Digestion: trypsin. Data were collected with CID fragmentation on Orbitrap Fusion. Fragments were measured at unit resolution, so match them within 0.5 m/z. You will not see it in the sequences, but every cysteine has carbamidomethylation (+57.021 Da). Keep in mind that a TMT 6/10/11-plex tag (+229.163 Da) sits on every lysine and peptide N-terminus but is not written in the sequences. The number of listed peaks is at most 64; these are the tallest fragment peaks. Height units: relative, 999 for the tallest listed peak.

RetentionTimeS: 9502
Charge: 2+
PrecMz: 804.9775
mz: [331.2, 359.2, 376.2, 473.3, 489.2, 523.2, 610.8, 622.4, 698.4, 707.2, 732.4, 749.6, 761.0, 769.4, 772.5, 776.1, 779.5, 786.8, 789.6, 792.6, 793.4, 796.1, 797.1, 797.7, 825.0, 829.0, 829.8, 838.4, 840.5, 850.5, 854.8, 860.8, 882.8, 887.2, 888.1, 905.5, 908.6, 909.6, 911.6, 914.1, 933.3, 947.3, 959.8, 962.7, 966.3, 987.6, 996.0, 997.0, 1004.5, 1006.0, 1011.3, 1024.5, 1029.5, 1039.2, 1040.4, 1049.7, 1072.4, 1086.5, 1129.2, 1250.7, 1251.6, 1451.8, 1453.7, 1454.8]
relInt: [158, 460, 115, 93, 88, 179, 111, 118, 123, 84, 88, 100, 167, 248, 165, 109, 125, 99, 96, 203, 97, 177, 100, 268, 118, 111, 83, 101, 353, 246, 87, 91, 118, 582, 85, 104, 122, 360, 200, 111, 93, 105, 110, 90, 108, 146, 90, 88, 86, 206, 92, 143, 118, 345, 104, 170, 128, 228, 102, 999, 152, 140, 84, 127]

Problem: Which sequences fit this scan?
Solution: EPELAAFVFK
Posterior probability: 0.99
Other candidates: -

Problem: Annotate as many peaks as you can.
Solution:
a1: 331.2
b1: 359.2
y1: 376.2
y2: 523.2
y3: 622.4
b4: 698.4
y4 or b5: 769.4
prec-H2O^2: 796.1
y5: 840.5
y6: 911.6
b7: 987.6
y7: 1024.5
b8: 1086.5
y9: 1250.7
y9 isotope: 1251.6